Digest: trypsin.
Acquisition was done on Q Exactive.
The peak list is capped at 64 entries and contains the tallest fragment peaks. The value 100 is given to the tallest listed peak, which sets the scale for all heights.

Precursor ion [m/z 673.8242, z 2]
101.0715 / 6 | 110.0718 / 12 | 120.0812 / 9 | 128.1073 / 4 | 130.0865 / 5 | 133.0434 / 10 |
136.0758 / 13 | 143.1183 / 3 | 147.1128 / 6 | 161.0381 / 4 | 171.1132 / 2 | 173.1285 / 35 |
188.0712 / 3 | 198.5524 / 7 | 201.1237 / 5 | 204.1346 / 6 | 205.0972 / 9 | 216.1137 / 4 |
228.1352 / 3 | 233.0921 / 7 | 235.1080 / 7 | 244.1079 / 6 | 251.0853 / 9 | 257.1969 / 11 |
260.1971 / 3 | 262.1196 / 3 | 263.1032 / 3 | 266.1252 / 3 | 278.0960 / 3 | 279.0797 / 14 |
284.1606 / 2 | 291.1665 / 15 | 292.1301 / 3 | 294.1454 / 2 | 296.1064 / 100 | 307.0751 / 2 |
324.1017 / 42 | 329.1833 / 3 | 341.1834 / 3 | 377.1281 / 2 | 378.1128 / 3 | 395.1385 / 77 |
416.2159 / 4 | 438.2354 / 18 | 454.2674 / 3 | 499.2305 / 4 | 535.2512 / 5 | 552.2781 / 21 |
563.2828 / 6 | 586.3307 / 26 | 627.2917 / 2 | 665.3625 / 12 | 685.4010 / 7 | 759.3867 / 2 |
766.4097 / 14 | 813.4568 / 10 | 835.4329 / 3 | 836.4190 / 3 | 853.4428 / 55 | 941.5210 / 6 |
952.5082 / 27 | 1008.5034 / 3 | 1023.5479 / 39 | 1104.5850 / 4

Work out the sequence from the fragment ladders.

Precursor record: m/z 673.8242 | charge 2+ | neutral mass 1345.634 Da.

y ladder, starting at 19.018 for water plus a proton, read from the C-terminus:
y1 147.1128: +128.0950 = K
y2 204.1346: +57.0218 = G
y3 291.1665: +87.0319 = S
y4 438.2354: +147.0689 = F
y5 552.2781: +114.0427 = N
y6 665.3625: +113.0844 = L/I
y7 766.4097: +101.0472 = T
y8 853.4428: +87.0331 = S
y9 952.5082: +99.0654 = V
y10 1023.5479: +71.0397 = A
Between the last y ion and the whole peptide (MH+): 323.09 = a gap that may be C(+57.02) + Y (this step gives no order)

With a proton (1.007) as the starting point, the b ladder from the N-terminus reads:
b2 324.1017: +323.0944 = a gap that may be C(+57.02) + Y (this step gives no order)
b3 395.1385: +71.0368 = A

The steps fix [323.0944]AVSTLNFSGK, where a mass stands for residues that they leave open. Any L could be I.

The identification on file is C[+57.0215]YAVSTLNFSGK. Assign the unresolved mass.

323.0944 Da is C[+57.0215]Y, whose residues add up to 323.094.
The peptide's calculated mass is 1345.634 Da.

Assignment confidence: very strong
Assignments: 296.1064 a2, 395.1385 b3, 853.4428 y8, 324.1017 b2, 1023.5479 y10, 952.5082 y9, 552.2781 y5, 438.2354 y4, 291.1665 y3, 766.4097 y7, 136.0758 immonium Y, 665.3625 y6, 133.0434 a1, 120.0812 immonium F, 235.1080 int(YA), 147.1128 y1, 204.1346 y2, 130.0865 y1-NH3, 535.2512 y5-NH3, 416.2159 int(STLN), 228.1352 int(LN), 292.1301 int(FSG), 835.4329 y8-H2O, 329.1833 int(TLN), 262.1196 int(NF), 836.4190 y8-NH3, 143.1183 int(AV-CO), 171.1132 int(AV), 377.1281 b3-H2O